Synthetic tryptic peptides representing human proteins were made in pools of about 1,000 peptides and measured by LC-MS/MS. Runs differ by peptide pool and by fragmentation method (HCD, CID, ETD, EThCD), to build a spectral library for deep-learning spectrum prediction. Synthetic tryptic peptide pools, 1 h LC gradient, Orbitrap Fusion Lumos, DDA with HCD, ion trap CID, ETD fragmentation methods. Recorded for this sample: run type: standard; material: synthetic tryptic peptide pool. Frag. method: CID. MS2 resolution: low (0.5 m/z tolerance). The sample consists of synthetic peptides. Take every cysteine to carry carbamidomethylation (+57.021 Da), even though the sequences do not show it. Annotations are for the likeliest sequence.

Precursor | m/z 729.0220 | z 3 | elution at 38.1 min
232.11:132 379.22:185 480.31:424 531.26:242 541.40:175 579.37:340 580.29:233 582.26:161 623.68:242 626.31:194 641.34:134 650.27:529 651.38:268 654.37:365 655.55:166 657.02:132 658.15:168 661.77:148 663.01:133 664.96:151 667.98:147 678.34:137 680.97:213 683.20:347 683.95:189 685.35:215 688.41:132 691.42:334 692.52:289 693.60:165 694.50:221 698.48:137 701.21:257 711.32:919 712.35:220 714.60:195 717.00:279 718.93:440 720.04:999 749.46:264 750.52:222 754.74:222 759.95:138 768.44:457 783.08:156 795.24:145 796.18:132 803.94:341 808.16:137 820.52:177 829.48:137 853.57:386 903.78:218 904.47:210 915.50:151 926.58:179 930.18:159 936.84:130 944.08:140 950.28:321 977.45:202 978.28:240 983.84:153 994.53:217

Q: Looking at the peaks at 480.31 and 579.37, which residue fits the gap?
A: The gap equals 99.06 and corresponds to valine (V), which has a residue mass of 99.07.

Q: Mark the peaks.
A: 232.11 -> y2; 379.22 -> y3; 480.31 -> y4; 579.37 -> y5; 650.27 -> y6; 651.38 -> y6 13C; 683.20 -> b13²⁺; 718.93 -> b14²⁺; 749.46 -> y7; 768.44 -> b15²⁺; 803.94 -> b16²⁺; 820.52 -> y8; 853.57 -> b17²⁺; 930.18 -> y19²⁺; 977.45 -> b19²⁺

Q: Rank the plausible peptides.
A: YYSHLSGGLGCGLAVAVTM(ox)GR (99%)

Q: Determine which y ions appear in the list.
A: y2, y3, y4, y5, y6, y7, y8 and y19.

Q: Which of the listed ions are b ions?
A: b13, b14, b15, b16, b17 and b19.

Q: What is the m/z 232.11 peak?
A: The ion y2 accounts for m/z 232.11: the last 2 residues (GR), charge 1+.